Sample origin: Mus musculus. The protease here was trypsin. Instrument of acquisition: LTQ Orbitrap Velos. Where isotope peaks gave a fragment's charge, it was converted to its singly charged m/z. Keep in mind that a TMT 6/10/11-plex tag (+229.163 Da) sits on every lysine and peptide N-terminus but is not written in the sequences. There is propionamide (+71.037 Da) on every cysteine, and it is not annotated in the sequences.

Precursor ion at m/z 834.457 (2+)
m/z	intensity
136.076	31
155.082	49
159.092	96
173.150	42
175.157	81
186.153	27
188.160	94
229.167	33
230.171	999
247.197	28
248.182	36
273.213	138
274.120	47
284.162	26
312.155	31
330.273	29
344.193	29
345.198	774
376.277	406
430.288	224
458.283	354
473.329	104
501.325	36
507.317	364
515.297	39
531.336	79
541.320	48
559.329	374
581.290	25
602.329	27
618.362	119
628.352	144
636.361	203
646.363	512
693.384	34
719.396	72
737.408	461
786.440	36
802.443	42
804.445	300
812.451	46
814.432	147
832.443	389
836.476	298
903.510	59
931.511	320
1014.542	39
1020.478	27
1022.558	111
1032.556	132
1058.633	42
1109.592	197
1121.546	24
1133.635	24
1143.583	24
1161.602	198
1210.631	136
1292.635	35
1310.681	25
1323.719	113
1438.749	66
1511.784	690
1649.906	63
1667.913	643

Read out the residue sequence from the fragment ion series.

The precursor has m/z 834.457 and charge 2+, which gives a neutral mass of 1666.899 Da.

Beginning at water plus a proton (19.018), read the y ions from the C-terminus:
y1 376.277: +357.259 = K(+229.16)
y2 507.317: +131.040 = M
y3 636.361: +129.044 = E
y4 737.408: +101.047 = T
y5 836.476: +99.068 = V
y6 1022.558: +186.082 = W
y7 1109.592: +87.034 = S
y8 1210.631: +101.039 = T
y9 1323.719: +113.088 = L/I
Gap between the last y ion and the whole peptide (MH+): 344.19 = D with the terminal +229.16

Series: b; read from: N-terminus; start: a proton (1.007):
b1 345.198: +344.191 = D with the terminal +229.16
b2 458.283: +113.085 = L/I
b3 559.329: +101.046 = T
b4 646.363: +87.034 = S
b5 832.443: +186.080 = W
b6 931.511: +99.068 = V
b7 1032.556: +101.045 = T
b8 1161.602: +129.046 = E
b9 1292.635: +131.033 = M
Delta (MH+ - H2O - last b): 357.26 = K(+229.16)

Answer: the peptide is DLTSWVTEMK, with calculated mass 1666.901 Da. The masses do not tell L from I, so that choice is not read from the ladders.

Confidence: very strong, 99%
Fragment ions: Imm-W 159.092 | tag ion 230.171 | int(SW) 274.120 | b1 345.198 | y1 376.277 | a2 430.288 | b2 458.283 | y2 507.317 | a3 531.336 | b3-H2O 541.320 | b3 559.329 | b4-H2O 628.352 | y3 636.361 | b4 646.363 | y4-H2O 719.396 | y4 737.408 | a5 804.445 | b5-H2O 814.432 | b5 832.443 | y5 836.476 | a6 903.510 | b6 931.511 | b7-H2O 1014.542 | y6 1022.558 | b7 1032.556 | y7 1109.592 | b8-H2O 1143.583 | b8 1161.602 | y8 1210.631 | b9 1292.635 | y9 1323.719 | precursor 1667.913